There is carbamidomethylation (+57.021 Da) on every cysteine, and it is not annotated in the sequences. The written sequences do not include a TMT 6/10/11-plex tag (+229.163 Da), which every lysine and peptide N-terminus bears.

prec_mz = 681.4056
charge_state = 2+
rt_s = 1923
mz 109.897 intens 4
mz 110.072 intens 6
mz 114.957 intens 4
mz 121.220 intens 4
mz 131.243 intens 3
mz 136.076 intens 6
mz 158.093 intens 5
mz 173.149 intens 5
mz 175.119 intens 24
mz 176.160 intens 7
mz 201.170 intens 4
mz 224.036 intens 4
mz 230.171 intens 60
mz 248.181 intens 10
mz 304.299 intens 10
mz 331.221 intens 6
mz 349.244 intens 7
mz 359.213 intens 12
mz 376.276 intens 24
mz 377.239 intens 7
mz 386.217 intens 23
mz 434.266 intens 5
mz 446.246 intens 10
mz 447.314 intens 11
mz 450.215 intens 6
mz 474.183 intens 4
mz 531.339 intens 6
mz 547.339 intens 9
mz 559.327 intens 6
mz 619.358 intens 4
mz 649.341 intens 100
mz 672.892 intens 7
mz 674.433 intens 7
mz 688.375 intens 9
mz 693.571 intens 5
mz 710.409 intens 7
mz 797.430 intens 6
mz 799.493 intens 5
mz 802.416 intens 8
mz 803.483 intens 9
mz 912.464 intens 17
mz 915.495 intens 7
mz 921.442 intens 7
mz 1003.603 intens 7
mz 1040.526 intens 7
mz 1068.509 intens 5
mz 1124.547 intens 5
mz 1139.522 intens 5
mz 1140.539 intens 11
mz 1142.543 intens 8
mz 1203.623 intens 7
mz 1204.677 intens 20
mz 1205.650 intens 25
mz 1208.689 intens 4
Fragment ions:
376.28: y1
447.31: y2
803.48: y5
1003.60: y7
359.21: b1
446.25: b2
559.33: b3
688.38: b4
802.42: b5
915.50: b6
331.22: a1
531.34: a3
672.89: prec-NH3^2+
230.17: cleaved tag
Call: ESIENLAK - very high, 99%
Modified residues: only the fixed ones
Molecular formula: C54[13C]8H106N12[15N]2O19
Precursor mass error: -0.1 ppm
Explained intensity: 30%
Probably co-isolated: FGLYSDQM[+15.9949]R, 2+, precursor 681.34. Ions: y1 175.12, y3 450.22, b4 710.41, b6 912.46, b7 1040.53

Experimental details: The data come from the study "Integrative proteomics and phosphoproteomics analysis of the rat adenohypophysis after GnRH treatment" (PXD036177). Source organism: Rattus norvegicus. The study asks how gonadotropin-releasing hormone (GnRH) stimulation changes protein abundance and protein phosphorylation in the rat adenohypophysis, in relation to FSH synthesis and secretion. Male rats received a GnRH analog (gonadorelin) or served as negative controls, three pooled replicates per group. Samples were TMT-labelled, combined, fractionated by high-pH HPLC and analysed for the proteome and an IMAC-enriched phosphoproteome. Proteolysis was carried out with trypsin. Instrument and fragmentation method: Q Exactive HF, HCD.